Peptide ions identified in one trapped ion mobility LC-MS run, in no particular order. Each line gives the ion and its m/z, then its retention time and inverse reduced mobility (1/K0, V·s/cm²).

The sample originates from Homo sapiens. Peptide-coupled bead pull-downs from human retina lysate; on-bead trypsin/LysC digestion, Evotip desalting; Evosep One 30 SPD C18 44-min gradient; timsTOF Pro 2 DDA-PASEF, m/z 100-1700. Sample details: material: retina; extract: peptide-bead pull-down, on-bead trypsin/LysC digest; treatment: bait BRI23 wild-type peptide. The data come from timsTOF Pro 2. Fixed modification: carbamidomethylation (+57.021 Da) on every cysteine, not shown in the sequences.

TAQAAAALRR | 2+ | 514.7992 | 7.7 min | 0.879
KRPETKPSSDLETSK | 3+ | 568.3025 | 5.4 min | 0.782
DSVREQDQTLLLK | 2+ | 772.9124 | 20.3 min | 1.051
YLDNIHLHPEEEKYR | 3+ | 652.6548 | 17.7 min | 0.885
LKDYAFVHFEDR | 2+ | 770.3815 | 24.8 min | 1.067
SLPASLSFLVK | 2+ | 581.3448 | 39.3 min | 0.890
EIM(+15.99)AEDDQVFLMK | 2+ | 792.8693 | 31.0 min | 1.038
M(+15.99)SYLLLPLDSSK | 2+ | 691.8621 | 36.1 min | 0.973
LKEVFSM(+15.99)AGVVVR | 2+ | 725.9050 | 23.4 min | 1.003
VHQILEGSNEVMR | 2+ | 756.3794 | 16.4 min | 1.031
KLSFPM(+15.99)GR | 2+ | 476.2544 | 14.2 min | 0.836
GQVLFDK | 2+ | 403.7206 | 15.6 min | 0.751
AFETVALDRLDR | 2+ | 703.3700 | 26.0 min | 1.049
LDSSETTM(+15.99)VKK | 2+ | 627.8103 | 6.3 min | 0.936
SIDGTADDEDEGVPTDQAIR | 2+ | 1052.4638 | 18.7 min | 1.171
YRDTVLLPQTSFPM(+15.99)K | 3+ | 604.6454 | 28.3 min | 0.909
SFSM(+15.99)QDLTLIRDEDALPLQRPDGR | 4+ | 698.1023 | 38.2 min | 0.940
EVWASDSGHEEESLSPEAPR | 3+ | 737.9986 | 20.0 min | 1.016
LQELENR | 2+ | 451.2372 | 9.2 min | 0.791
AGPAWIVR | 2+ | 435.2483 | 24.6 min | 0.773
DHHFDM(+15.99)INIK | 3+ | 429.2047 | 22.4 min | 0.758
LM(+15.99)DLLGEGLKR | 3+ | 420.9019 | 30.9 min | 0.768
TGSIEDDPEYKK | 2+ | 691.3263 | 8.8 min | 0.974
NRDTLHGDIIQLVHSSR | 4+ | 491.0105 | 25.5 min | 0.831
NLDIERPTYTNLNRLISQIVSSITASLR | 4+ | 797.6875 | 42.5 min | 1.038
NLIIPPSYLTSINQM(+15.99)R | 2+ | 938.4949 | 37.7 min | 1.171
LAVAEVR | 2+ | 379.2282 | 13.1 min | 0.761